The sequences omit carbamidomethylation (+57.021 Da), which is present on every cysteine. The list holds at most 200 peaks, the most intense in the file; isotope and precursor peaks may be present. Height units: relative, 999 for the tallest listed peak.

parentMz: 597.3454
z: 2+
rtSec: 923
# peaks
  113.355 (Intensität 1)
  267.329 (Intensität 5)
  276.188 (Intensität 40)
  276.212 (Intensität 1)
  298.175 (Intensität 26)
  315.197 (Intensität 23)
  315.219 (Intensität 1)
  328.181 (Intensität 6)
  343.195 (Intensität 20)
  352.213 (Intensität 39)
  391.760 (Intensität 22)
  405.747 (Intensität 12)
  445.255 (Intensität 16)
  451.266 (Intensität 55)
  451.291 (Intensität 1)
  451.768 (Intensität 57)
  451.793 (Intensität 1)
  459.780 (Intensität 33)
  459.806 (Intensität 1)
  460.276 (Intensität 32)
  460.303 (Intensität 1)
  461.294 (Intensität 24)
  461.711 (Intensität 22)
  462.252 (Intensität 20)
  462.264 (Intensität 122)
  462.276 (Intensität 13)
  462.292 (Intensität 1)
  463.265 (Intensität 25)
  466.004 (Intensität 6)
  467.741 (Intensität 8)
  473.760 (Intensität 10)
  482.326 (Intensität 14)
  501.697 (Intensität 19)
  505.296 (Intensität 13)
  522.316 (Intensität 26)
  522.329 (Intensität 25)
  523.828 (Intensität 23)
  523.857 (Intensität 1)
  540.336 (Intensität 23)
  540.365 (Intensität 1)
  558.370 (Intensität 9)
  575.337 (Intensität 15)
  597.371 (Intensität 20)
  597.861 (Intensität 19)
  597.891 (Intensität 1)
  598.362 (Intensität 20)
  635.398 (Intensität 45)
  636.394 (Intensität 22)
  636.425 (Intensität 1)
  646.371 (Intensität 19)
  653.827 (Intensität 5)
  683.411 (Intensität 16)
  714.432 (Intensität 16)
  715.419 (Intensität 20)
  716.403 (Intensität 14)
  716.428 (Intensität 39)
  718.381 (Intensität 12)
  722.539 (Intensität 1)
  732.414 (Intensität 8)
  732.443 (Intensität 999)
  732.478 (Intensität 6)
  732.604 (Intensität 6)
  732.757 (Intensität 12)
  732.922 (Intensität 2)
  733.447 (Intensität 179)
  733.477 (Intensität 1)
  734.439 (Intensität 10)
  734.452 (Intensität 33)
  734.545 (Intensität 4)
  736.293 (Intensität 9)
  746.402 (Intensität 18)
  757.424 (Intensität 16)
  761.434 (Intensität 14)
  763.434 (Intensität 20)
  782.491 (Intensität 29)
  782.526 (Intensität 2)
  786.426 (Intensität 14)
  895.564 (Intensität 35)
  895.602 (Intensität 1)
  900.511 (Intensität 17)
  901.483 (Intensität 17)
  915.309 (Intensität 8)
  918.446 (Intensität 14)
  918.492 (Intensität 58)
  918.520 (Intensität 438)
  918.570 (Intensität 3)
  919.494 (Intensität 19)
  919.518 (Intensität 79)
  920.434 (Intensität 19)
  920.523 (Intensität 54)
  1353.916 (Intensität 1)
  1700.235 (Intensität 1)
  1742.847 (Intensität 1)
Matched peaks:
732.443 → b7
918.520 → y9
919.518 → y9 M+1
920.523 → y9 M+2
461.294 → b4
462.252 → y4
715.419 → b7-NH3
343.195 → y3-H2O
900.511 → y9-H2O
901.483 → y9-NH3
714.432 → b7-H2O
Best match: FKGKATVTVDK, probability 20% or FKWPLLFSR, probability 15%
More than one peptide fits the precursor and some of the fragments.
Observed mass: 1192.676 Da

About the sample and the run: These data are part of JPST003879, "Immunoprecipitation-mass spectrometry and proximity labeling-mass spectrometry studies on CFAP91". Source organism: Mus musculus. The study asks which proteins interact with or lie close to the radial spoke 3 protein CFAP91 in mouse testis and sperm. Testis lysates from wild-type mice and from Cfap91 knockout mice rescued with a CFAP91-BioID2-3xFLAG transgene were immunoprecipitated with anti-FLAG. Sperm from the same genotypes were biotin-labelled and streptavidin pull-downs were analysed by LC-MS/MS. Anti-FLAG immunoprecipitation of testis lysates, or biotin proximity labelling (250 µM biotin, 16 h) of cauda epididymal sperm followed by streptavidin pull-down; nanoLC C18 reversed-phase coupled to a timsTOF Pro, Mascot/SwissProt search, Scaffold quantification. Experimental condition: method: nanoLC-MS/MS, timsTOF Pro. The digestion used trypsin.